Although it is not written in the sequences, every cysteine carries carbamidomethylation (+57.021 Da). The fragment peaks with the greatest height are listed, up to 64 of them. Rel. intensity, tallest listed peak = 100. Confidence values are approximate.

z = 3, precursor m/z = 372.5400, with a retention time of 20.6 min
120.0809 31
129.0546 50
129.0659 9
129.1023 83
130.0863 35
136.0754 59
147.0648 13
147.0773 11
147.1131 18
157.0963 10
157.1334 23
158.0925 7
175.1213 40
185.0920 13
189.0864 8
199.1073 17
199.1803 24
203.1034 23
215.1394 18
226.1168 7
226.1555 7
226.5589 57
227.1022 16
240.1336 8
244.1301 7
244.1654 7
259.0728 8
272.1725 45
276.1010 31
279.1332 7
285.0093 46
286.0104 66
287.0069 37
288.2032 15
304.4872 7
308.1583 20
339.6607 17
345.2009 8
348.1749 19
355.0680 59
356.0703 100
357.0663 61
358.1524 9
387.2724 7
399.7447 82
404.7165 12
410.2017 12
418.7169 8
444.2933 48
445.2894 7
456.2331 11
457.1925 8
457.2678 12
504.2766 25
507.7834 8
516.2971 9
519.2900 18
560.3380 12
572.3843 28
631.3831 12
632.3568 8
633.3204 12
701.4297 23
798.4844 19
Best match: TTDPEKGVLR, 99%
Mods: none
Elemental formula: C47H82N14O17
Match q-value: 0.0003
Species: Fervidobacterium changbaicum
Order not fixed by the main ion series: none
Annotation: 158.0925 -> y1-17 | 175.1213 -> y1 | 185.0920 -> b2-18 | 203.1034 -> b2 | 288.2032 -> y2 | 387.2724 -> y3 | 399.7447 -> y7^2 | 444.2933 -> y4 | 507.7834 -> y9^2 | 572.3843 -> y5 | 701.4297 -> y6 | 798.4844 -> y7

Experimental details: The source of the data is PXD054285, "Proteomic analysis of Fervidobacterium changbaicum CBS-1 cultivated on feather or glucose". The sample derives from Fervidobacterium changbaicum. Sample details: strain: CBS-1; genome: CP026721. The peptides come from proteins digested with trypsin. MS used: Orbitrap Exploris 480.